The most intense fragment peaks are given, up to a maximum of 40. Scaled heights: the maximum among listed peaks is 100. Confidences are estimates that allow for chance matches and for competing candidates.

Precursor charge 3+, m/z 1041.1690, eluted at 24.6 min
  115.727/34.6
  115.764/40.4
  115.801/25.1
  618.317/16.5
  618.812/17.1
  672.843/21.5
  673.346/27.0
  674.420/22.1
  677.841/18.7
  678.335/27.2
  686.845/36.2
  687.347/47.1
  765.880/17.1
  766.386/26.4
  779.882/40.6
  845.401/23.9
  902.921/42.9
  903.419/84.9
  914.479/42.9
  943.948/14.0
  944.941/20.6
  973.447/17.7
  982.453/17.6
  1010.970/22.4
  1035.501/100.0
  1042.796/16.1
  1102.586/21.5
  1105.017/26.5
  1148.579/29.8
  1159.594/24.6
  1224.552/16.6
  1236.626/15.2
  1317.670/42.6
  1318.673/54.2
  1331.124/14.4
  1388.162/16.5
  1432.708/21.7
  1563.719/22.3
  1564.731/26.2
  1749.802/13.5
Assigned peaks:
y6	674.420
y10	1102.586
y11	1159.594
y13	1317.670
y14	1432.708
y15	1563.719
y16	1749.802
y17++	943.948
b8	914.479
b10	1148.579
b11++	618.317
b12++	686.845
b13++	779.882
b14++	845.401
b15++	902.921
b22++	1224.552
b12-H2O++	677.841
b12-NH3++	678.335
b17-NH3++	973.447
precursor-NH3+++	1035.501
b12++ isotope	687.347
b15++ isotope	903.419
y13 isotope	1318.673
y15 isotope	1564.731
Top hit: SIRETVNNPHSHWMDGTGPESDIVISSR
Probability correct: 90%
Mods: none | Mass error: +5.4 ppm | Intensity explained: 69% | From protein: Protein-arginine kinase (mcsB, A0A1M6JZ25) | Measured neutral mass: 3120.485 Da | Residues whose order the peaks leave open: S1-N8, P9-H10, G16-T17, P19-D22, I23-R28

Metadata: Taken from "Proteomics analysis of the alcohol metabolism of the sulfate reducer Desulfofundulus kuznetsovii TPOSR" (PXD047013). The sample was taken from Desulfofundulus sp. TPOSR. The study asks which enzymes a newly isolated thermophilic sulfate reducer uses to oxidise methanol, since its methyl transferase operon is incomplete. Cells were grown with sulfate and methanol, ethanol or lactate as electron donor, in medium with or without cobalt and vitamin B12, and whole-cell proteomes were compared by label-free quantification. The sample: strain: TPOSR (DSM 110707); genome: GCF_011393055.1; material: cells; treatment: lactate (20 mM) as electron donor; time: mid-exponential phase. The digestion used trypsin. Setup: Orbitrap Exploris 480, HCD.